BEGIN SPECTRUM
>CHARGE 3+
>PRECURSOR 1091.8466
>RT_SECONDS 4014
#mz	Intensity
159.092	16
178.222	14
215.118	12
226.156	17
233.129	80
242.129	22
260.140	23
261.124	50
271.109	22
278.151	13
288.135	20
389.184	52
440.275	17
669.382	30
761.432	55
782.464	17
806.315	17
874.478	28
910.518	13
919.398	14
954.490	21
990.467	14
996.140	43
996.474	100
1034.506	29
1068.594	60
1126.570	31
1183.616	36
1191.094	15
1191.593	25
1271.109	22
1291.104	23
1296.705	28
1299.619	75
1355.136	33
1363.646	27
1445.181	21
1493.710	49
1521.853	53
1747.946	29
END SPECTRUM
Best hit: WTPYQGC(+57.02)EALC(+57.02)C(+57.02)PEPKLDSAQITQHRK
Confidence: firm, 99%
PTMs: carbamidomethylation on C7, carbamidomethylation on C11 and carbamidomethylation on C12 | Elemental formula: C140H217N41O44S3 | Theoretical neutral mass: 3272.5165 Da | Intensity explained: 90% | Cleavages seen: 18 of 26 | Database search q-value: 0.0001 | Observed mass: 3272.518 Da | Residues the ladder does not order: W1-T2, A9-L10, P13-E14, P15-K16, S19-A20, T23-Q24, H25-K27
Assigned peaks: {"W immonium": 159.092, "internal PK": 226.156, "internal PY-CO": 233.129, "a_2+": 260.140, "internal PY": 261.124, "b_2+": 288.135, "internal PYQ": 389.184, "y_3+": 440.275, "y_5+": 669.382, "y_13++": 761.432, "y_6+": 782.464, "y_15++": 874.478, "y_7+": 910.518, "y_16++": 954.490, "y_25+++": 996.140, "y_25+++ M+1": 996.474, "y_17++": 1034.506, "y_9+": 1068.594, "y_19++": 1126.570, "y_10+": 1183.616, "y_20++": 1191.094, "y_20++ M+1": 1191.593, "y_21++": 1271.109, "y_22-NH3++": 1291.104, "y_11+": 1296.705, "y_22++": 1299.619, "y_23-NH3++": 1355.136, "y_23++": 1363.646, "y_24++": 1445.181, "y_25++": 1493.710, "y_13+": 1521.853, "y_15+": 1747.946}

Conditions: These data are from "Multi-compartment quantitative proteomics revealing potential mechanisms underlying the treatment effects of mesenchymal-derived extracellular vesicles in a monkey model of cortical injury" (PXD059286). Material from Macaca mulatta was analysed. Proteolysis: trypsin. Precursors were fragmented using HCD; instrument: Orbitrap Fusion Lumos.